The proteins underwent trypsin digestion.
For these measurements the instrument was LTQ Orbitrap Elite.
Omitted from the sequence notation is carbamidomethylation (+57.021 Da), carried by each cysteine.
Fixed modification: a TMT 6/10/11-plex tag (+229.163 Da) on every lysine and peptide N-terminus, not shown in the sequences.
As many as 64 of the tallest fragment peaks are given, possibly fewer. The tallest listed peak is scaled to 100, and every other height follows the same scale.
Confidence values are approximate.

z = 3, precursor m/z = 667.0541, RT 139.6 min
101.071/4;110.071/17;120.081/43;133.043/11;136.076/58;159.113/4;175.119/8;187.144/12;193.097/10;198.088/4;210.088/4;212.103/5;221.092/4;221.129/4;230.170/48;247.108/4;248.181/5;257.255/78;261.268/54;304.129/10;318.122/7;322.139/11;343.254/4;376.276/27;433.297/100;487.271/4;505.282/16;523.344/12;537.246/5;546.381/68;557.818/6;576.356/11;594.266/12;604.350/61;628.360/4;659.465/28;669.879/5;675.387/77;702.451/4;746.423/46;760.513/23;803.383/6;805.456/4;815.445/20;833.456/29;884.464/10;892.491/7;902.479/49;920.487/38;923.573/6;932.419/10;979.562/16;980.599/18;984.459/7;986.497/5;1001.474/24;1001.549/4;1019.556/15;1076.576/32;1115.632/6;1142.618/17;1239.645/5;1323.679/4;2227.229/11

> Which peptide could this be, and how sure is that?
TSSVAASSVGYTLIGK 0.99

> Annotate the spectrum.
136.076: immonium Y; 193.097: int(GY-CO); 221.092: int(GY); 230.170: whole tag; 304.129: int(GYT-H2O); 322.139: int(GYT); 376.276: y1; 433.297: y2; 487.271: b3-H2O; 505.282: b3; 546.381: y3; 576.356: a4; 604.350: b4; 659.465: y4; 675.387: b5; 746.423: b6; 760.513: y5; 805.456: a7; 815.445: b7-H2O; 833.456: b7; 892.491: a8; 902.479: b8-H2O; 920.487: b8; 923.573: y6; 980.599: y7; 1001.549: b9-H2O; 1019.556: b9; 1076.576: b10; 1239.645: b11